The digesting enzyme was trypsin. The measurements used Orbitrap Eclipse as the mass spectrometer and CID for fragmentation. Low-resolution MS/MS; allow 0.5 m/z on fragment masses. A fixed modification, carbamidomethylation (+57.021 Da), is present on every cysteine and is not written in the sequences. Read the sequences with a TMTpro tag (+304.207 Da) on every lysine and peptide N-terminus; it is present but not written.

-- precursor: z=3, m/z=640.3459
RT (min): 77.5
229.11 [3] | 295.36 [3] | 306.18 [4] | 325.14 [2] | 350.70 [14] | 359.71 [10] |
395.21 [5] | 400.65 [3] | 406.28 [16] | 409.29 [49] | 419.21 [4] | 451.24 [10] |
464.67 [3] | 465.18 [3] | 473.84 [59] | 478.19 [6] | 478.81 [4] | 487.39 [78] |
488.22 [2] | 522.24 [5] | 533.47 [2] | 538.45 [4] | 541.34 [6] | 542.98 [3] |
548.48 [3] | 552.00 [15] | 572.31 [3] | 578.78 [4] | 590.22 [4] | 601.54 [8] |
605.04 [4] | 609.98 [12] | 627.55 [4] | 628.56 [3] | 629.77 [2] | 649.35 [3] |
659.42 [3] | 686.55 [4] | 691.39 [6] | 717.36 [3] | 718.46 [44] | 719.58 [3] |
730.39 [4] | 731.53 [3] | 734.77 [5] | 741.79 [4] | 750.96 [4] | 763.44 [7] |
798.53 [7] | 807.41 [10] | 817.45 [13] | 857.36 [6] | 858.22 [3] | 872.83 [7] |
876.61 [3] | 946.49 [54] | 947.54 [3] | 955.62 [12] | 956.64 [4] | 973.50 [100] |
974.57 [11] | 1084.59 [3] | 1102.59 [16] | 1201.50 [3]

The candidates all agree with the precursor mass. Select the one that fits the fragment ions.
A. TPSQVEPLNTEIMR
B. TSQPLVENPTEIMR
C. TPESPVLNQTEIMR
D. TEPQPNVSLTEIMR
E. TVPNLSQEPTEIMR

It is A, TPSQVEPLNTEIMR.

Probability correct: 99%
Ions assigned:
- 306.18: y2
- 325.14: y5²⁺
- 359.71: b4²⁺
- 406.28: b1
- 409.29: b5²⁺
- 419.21: y3
- 473.84: b6²⁺
- 487.39: y8²⁺
- 552.00: y9²⁺
- 572.31: b3-H2O
- 601.54: y10²⁺
- 649.35: y5
- 686.55: b10²⁺
- 718.46: b4
- 719.58: b4+i
- 750.96: b11²⁺
- 763.44: y6
- 807.41: b12²⁺
- 817.45: b5
- 876.61: y7
- 946.49: b6
- 947.54: b6+i
- 955.62: y8-H2O
- 956.64: y8-H2O+i
- 973.50: y8
- 974.57: y8+i
- 1084.59: y9-H2O
- 1102.59: y9